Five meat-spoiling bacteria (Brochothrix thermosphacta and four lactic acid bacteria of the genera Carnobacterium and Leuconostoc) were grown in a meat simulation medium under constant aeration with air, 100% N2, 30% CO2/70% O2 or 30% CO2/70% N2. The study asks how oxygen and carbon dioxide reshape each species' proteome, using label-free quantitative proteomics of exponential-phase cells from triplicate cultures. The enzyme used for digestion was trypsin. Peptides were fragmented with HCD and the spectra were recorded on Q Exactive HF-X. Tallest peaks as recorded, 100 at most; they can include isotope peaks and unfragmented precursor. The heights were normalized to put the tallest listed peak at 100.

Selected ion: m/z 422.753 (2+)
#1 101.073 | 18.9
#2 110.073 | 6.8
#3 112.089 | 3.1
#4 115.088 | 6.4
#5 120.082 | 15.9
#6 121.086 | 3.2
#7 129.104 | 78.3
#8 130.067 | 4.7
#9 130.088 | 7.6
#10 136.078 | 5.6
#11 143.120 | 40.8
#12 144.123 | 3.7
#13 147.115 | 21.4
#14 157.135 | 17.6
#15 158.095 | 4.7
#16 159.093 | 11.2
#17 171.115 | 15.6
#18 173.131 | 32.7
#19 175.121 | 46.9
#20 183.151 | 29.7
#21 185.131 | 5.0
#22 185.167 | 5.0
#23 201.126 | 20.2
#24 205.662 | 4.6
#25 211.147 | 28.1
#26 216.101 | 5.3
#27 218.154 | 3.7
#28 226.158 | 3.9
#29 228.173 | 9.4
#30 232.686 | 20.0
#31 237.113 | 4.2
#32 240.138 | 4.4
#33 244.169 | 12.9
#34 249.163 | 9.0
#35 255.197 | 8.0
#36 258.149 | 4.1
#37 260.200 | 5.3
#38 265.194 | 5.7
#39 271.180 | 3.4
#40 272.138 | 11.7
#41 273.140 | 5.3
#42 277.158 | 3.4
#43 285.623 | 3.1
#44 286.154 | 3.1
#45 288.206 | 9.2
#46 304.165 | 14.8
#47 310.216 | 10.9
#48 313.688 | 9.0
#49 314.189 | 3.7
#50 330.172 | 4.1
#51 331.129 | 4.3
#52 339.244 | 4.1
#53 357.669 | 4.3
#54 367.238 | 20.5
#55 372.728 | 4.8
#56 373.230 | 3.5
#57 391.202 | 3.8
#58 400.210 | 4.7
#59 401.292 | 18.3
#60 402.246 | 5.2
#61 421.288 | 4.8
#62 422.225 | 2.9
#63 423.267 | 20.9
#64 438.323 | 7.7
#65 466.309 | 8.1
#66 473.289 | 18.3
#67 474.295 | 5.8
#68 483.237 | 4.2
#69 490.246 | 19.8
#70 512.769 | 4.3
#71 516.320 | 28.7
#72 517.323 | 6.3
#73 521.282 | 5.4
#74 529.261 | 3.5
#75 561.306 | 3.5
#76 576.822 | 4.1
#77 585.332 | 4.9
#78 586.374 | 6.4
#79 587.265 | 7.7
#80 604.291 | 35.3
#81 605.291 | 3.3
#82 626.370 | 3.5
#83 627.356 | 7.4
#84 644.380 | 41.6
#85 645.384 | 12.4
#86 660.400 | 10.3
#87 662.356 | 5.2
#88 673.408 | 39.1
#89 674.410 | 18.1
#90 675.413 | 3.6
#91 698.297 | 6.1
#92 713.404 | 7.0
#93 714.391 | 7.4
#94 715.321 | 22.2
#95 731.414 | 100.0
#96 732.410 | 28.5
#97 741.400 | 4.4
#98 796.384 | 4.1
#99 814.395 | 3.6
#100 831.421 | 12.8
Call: ISQDILR
P(correct): 99%
Formula: C36H65N11O12
Matched intensity: 32%
Bond coverage: 6 of 6
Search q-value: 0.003
Neutral mass: 843.491 Da
Stretches of unproven order: none
Interpreted peaks: 101.073 -> Imm-Q, 112.089 -> Imm-R-17, 158.095 -> y1-17, 173.131 -> a2, 175.121 -> y1, 201.126 -> b2, 271.180 -> y2-17, 288.206 -> y2, 313.688 -> y5-18^2, 314.189 -> y5-18^2 13C, 331.129 -> internal-SQD, 401.292 -> y3, 516.320 -> y4, 517.323 -> y4 13C, 626.370 -> y5-18, 627.356 -> y5-17, 644.380 -> y5, 645.384 -> y5 13C, 713.404 -> y6-18, 714.391 -> y6-17, 731.414 -> y6